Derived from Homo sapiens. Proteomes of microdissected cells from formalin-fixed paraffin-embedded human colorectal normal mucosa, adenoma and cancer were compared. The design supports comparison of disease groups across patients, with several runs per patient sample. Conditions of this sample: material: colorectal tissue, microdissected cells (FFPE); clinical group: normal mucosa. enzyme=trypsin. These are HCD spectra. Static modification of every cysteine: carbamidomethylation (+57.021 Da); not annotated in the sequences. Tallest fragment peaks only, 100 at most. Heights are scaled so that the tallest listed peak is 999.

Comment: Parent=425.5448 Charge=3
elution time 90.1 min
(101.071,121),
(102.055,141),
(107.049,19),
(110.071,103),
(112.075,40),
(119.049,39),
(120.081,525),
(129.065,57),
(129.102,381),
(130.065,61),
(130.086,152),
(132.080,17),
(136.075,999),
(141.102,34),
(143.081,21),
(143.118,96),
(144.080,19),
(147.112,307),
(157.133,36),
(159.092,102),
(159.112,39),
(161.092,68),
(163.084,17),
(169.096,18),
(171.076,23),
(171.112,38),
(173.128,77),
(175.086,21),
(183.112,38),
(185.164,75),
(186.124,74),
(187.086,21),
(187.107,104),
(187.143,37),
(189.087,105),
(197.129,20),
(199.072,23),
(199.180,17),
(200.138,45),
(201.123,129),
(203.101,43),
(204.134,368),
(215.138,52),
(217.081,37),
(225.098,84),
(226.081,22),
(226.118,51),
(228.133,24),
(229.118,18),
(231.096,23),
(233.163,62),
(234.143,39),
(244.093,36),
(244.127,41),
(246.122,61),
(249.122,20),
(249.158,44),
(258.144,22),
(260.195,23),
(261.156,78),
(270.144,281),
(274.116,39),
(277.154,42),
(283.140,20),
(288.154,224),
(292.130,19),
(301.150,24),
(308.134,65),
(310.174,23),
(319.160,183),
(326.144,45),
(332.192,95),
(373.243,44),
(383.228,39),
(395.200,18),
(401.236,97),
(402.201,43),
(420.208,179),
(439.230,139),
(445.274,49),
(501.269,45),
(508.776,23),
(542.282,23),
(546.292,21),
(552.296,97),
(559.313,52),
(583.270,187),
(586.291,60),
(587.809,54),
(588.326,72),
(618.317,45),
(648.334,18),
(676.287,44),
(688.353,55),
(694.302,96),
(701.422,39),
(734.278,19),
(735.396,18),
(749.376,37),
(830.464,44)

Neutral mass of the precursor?
Applying (m/z − 1.00728) × 3 yields 1273.613 Da.

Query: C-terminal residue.
Lysine, i.e. K.

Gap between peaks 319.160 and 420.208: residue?
The gap comes to 101.048. The residue that fits is threonine (T), residue mass 101.048.

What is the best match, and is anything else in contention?
TSVLYQYTDGK (confidence 99%)

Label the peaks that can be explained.
136.075 is Y immonium, 129.102 is y1-H2O, 204.134 is y2, 147.112 is y1, 270.144 is b3-H2O, 288.154 is b3, 583.270 is y5, 319.160 is y3, 420.208 is y4, 130.086 is y1-NH3, 101.071 is Q immonium, 189.087 is b2, 187.107 is y2-NH3, 401.236 is b4, 694.302 is y6-NH3, 186.124 is y2-H2O, 161.092 is a2, 249.158 is LY-CO internal, 373.243 is a4, 402.201 is y4-H2O, 277.154 is LY internal, 383.228 is b4-H2O, 217.081 is TD internal, 301.150 is y3-H2O, 199.072 is TD-H2O internal, 171.076 is b2-H2O, 546.292 is b5-H2O, 292.130 is YQ internal

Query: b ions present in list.
b2, b3 and b4.

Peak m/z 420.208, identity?
m/z 420.208 is y4: the last 4 residues (TDGK), charge 1+.

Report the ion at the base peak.
m/z 136.075 = Y immonium; the immonium ion of tyrosine.